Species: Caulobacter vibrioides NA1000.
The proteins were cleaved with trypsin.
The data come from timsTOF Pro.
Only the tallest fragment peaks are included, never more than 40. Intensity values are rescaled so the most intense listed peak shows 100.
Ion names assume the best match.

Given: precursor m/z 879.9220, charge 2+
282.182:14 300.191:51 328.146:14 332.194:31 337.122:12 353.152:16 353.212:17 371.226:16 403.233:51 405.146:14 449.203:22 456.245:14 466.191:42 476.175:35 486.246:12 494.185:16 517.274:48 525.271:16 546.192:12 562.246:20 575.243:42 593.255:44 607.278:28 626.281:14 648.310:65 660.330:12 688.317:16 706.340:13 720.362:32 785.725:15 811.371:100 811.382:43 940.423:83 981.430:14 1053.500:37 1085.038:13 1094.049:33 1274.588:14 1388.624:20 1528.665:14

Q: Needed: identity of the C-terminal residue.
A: Lysine, K.

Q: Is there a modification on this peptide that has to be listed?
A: No, none to report.

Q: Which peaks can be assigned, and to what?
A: 940.423 (y8), 648.310 (y6), 300.191 (b3), 403.233 (y4), 517.274 (y5), 811.382 (y7), 1053.500 (y9), 332.194 (y3), 449.203 (internal DGYL), 1388.624 (y12), 353.212 (b4-H2O), 371.226 (b4), 525.271 (b6-H2O), 688.317 (b7-H2O), 1528.665 (y14-H2O), 282.182 (b3-H2O), 706.340 (b7)

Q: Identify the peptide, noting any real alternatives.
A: VISADGYLEYMNAQGK
Estimated confidence: secure
Lower-ranked matches: none in contention

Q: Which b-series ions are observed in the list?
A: b3, b4 and b7.

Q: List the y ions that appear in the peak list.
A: y3, y4, y5, y6, y7, y8, y9 and y12.

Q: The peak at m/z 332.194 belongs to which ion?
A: Peak at m/z 332.194, assigned y3: the last 3 residues (QGK), charge 1+.